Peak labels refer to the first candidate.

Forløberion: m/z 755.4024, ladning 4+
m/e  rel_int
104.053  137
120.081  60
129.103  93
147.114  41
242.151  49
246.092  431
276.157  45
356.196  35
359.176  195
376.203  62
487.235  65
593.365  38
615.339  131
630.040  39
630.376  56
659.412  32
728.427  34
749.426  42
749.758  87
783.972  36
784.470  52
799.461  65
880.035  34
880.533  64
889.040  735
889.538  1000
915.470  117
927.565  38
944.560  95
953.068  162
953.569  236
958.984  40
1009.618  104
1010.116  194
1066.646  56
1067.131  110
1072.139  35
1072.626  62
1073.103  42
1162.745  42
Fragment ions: y1 +K = 147.114, y6 = 659.412, y18 2+ = 915.470, y19 2+ +S = 958.984, y1-H2O = 129.103, imm(M) = 104.053, imm(F) = 120.081
Top candidate: VVKGQGLTFATSPMGADHTAGYAVTANILK
Est. probability: 60%
Lower-ranked matches: something unlisted 40%
Measured neutral mass: 3017.580 Da
Probably co-isolated: MNIQPLGDRVVIKALPLEEK, charge 3, m/z 755.10; its peaks: b2 = 246.092, y2 = 276.157, b3 = 359.176, b4 = 487.235, y5 = 615.339, y7 = 799.461

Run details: This one is from Acididesulfobacillus acetoxydans. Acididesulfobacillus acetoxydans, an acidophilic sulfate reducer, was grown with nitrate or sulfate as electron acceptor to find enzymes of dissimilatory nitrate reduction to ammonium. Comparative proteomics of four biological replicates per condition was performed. Sample conditions: strain: DSM 29876; material: cells; medium: anoxic basal medium with glycerol and yeast extract; time: mid-exponential phase; treatment: sulfate as electron acceptor (20 mM sulfate). Protease for the digest: trypsin. The mass spectrometer used was Orbitrap Exploris 480, with HCD as the fragmentation method.